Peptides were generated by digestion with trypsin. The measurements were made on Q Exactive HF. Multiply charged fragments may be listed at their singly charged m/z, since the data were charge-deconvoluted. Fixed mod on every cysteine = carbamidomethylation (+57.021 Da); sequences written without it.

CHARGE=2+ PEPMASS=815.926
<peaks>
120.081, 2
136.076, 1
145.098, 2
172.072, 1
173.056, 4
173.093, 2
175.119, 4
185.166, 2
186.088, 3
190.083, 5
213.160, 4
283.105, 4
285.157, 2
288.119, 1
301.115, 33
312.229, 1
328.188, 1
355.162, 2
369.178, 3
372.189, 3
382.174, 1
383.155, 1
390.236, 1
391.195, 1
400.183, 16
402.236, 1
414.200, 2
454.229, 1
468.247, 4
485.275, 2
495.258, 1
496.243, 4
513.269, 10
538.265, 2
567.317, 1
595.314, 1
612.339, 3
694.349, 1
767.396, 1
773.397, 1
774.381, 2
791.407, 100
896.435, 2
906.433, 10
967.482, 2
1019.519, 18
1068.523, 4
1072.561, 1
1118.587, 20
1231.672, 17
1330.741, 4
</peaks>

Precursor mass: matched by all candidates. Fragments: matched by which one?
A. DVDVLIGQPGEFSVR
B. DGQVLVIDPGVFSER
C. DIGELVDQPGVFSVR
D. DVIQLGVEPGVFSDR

Candidate B. Matches (b and y ions) = 3 for A, 15 for B, 2 for C and 3 for D.

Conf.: 99%
Assigned peaks: y1 = 175.12, y3 = 391.20, y4 = 538.27, y6 = 694.35, y7 = 791.41, y8 = 906.43, y9 = 1019.52, y10 = 1118.59, y11 = 1231.67, y12 = 1330.74, b2 = 173.06, b3 = 301.12, b4 = 400.18, b5 = 513.27, b6 = 612.34, y7-H2O = 773.40, y7-NH3 = 774.38, b3-H2O = 283.11, b4-H2O = 382.17, b4-NH3 = 383.16, b5-H2O = 495.26, b5-NH3 = 496.24, b6-NH3 = 595.31, a4 = 372.19, a5 = 485.28, int. VL-CO = 185.17, int. GQ = 186.09, int. VL = 213.16, int. GQV = 285.16, int. VLV = 312.23, int. VID = 328.19, int. DPGV = 369.18, immonium F = 120.08